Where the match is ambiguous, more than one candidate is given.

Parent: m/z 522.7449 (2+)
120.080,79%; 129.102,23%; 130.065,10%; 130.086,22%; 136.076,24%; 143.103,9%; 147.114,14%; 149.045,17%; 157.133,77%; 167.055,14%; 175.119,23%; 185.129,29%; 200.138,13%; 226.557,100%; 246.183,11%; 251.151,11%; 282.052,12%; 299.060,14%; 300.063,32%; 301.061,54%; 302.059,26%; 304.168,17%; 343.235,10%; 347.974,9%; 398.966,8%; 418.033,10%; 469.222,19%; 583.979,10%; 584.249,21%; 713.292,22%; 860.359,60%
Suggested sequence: ALFEDYMR (confidence 0.99)
Elemental formula: C47H69N11O14S
Calculated mass: 1043.4746 Da
Precursor error: +0.6 ppm
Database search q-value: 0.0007
Source protein: NAD-binding protein (FOMPIDRAFT_161313, S8E5A6)
Peak annotations: {"y1": 175.119, "y3": 469.222, "y4": 584.249, "y5": 713.292, "y6": 860.359, "b2": 185.129, "a2": 157.133, "Imm-F": 120.080, "Imm-Y": 136.076}

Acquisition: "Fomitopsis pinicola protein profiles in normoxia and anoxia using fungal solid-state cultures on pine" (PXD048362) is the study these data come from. The sample comes from Fomitopsis pinicola. Peptides were generated by digestion with trypsin. These spectra were measured on Orbitrap Exploris 480.